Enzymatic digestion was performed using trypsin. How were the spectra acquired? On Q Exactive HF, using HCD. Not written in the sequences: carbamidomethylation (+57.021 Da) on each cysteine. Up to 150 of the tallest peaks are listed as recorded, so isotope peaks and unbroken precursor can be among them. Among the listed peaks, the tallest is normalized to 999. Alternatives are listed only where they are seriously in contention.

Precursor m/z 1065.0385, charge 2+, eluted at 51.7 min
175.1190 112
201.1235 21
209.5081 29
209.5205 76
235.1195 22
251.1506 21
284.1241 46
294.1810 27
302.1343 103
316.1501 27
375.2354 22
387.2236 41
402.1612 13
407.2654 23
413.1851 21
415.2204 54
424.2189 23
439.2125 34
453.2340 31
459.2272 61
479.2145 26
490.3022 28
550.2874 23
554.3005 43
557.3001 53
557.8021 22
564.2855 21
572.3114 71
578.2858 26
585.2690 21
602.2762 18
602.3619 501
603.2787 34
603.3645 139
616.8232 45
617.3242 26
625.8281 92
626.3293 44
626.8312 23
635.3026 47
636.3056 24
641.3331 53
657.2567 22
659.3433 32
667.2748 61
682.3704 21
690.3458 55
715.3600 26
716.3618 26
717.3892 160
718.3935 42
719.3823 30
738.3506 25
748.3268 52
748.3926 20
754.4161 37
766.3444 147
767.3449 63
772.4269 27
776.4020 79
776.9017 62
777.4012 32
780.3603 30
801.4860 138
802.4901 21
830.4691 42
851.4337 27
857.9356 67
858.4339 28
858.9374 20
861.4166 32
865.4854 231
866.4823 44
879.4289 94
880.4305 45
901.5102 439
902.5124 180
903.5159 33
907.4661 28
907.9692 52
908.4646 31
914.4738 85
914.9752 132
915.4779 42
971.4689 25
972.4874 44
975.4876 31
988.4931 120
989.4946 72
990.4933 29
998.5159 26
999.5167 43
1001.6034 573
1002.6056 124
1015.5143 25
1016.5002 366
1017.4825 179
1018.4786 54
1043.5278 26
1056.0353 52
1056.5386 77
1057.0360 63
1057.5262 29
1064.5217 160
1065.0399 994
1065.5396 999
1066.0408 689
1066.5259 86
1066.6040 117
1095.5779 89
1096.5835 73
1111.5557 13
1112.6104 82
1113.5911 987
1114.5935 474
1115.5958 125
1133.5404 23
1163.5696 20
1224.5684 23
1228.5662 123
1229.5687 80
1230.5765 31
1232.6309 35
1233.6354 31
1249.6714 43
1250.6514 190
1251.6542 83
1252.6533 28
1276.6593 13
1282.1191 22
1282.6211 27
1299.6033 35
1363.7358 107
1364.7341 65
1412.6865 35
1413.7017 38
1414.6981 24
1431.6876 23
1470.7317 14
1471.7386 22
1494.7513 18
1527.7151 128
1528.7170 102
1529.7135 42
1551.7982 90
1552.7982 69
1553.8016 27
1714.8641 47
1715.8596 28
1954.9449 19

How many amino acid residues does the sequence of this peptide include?
A total of 19 residues.

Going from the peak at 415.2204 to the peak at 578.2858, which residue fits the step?
The separation is 163.0654, consistent with tyrosine (Y) at residue mass 163.0633.

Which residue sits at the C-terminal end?
R (arginine).

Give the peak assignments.
175.1190: y1 +R
375.2354: y3 +TV
602.3619: y5 +NL
717.3892: y6 +N[Deamidated]
830.4691: y7 +L
901.5102: y8 +A
1113.5911: y10 +PN[Deamidated]
557.3001: y10 2+
1250.6514: y11 +H
625.8281: y11 2+
1363.7358: y12 +I
682.3704: y12 2+
1551.7982: y14 +GM
776.4020: y14 2+
1714.8641: y15 +Y
857.9356: y15 2+
914.4738: y16 2+ +L
1015.5143: y18 2+ +SD
302.1343: b3 +VSD
415.2204: b4 +L
578.2858: b5 +Y
635.3026: b6 +G
766.3444: b7 +M
879.4289: b8 +I
1228.5662: b11 +HPN[Deamidated]
1299.6033: b12 +A
1412.6865: b13 +L
1527.7151: b14 +N[Deamidated]
1954.9449: b18
999.5167: y9-NH3
1095.5779: y10-H2O
1232.6309: y11-H2O
616.8232: y11-H2O 2+
284.1241: b3-H2O
748.3268: b7-H2O
861.4166: b8-H2O
387.2236: a4
550.2874: a5
738.3506: a7
851.4337: a8
1056.0353: parent-H2O 2+
1065.0399: parent 2+
201.1235: int TV
235.1195: int HP
251.1506: int IH
316.1501: int SDL
439.2125: int GMIH
479.2145: int SDLY
557.8021: y10 2+ 13C
603.3645: y5 13C
617.3242: y11-H2O 2+ 13C
626.3293: y11 2+ 13C
626.8312: y11 2+ 13C2
636.3056: b6 13C
718.3935: y6 13C
767.3449: b7 13C
776.9017: y14 2+ 13C
777.4012: y14 2+ 13C2
858.4339: y15 2+ 13C
858.9374: y15 2+ 13C2
880.4305: b8 13C
902.5124: y8 13C
903.5159: y8 13C2
914.9752: y16 2+ 13C
915.4779: y16 2+ 13C2
1056.5386: parent-H2O 2+ 13C
1057.0360: parent-H2O 2+ 13C2
1065.5396: parent 2+ 13C
1066.0408: parent 2+ 13C2
1096.5835: y10-H2O 13C
1114.5935: y10 13C
1115.5958: y10 13C2
1229.5687: b11 13C
1230.5765: b11 13C2
1233.6354: y11-H2O 13C
1251.6542: y11 13C
1252.6533: y11 13C2
1364.7341: y12 13C
1413.7017: b13 13C
1414.6981: b13 13C2
1528.7170: b14 13C
1529.7135: b14 13C2
1552.7982: y14 13C
1553.8016: y14 13C2
1715.8596: y15 13C

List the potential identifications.
VSDLYGMIHPN[Deamidated]ALN[Deamidated]NLTVR
Posterior probability: 0.99